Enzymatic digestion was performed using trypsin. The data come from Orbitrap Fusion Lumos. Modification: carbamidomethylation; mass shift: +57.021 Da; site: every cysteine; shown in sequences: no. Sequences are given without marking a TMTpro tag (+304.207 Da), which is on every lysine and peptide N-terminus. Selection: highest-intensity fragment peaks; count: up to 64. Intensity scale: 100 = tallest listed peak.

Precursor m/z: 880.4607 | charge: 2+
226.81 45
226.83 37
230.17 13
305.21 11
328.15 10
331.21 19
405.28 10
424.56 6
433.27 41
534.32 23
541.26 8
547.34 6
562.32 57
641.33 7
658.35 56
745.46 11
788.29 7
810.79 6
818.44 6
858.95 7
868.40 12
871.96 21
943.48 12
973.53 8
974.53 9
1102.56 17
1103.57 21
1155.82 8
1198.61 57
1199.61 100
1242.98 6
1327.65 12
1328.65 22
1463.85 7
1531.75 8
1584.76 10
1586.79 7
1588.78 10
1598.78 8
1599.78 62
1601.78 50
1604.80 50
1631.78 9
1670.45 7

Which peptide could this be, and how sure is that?
QEPGTGVEPTEVGR (confidence 0.99)

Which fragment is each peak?
331.21 y3+ +VGR, 658.35 y6+ +PTE, 943.48 y9+ +GVE, 1198.61 y12+ +PGT, 1327.65 y13+ +E, 433.27 b1+ +Q, 562.32 b2+ +E, 973.53 b7+, 1102.56 b8+ +E, 641.33 y6-NH3+, 405.28 a1+, 534.32 a2+, 328.15 int. EPT, 541.26 int. PGTGVE, 305.21 intact tag, 974.53 b7+ 13C, 1103.57 b8+ 13C